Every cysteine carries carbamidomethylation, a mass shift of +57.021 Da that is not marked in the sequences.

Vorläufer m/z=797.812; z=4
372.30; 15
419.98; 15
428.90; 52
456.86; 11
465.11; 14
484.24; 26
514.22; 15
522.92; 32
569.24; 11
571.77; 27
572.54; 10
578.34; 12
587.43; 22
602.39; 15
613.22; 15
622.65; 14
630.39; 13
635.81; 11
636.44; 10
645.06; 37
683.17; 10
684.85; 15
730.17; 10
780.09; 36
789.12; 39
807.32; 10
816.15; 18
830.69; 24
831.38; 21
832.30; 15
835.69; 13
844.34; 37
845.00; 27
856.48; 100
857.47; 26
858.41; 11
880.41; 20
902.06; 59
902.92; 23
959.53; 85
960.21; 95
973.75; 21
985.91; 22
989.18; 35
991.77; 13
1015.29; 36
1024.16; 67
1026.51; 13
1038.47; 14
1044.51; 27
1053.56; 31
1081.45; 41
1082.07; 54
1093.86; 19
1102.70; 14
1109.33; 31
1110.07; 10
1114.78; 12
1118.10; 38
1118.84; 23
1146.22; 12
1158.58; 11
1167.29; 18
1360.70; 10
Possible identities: {"SKKEES[+79.9663]EEDEDDEEGEEEEPEEEKPK": "80%", "S[+79.9663]KKEESEEDEDDEEGEEEEPEEEKPK": "20%"}
Fragment assignments (first sequence):
ion	m/z
y3	372.30
y5	630.39
y7	856.48
y7++	428.90
y13++	780.09
y14++	844.34
y15++	902.06
y16++	959.53
y17++	1024.16
y17+++	683.17
y18++	1081.45
y19++	1146.22
b5	602.39
b8++	514.22
b9++	571.77
b10++	636.44
b13++	816.15
b16++	973.75
b18++	1102.70
b19++	1167.29
b9-H3PO4	1044.51
b9-H3PO4++	522.92
b11-H3PO4++	645.06
b14-H3PO4++	831.38
b17-H3PO4++	989.18
b18-H3PO4++	1053.56
b19-H3PO4++	1118.10
b10-H3PO4++ or b14+++	587.43
b14++ or b7-H2O	880.41
y7 iso1	857.47

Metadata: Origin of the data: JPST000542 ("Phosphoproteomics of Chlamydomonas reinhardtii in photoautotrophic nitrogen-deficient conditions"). Phosphopeptide-enriched digests of Chlamydomonas cells analysed by LC-MS/MS on an LTQ Orbitrap. Digest: trypsin. Acquisition instrument: LTQ Orbitrap. Expect fragment mass errors of up to 0.5 m/z.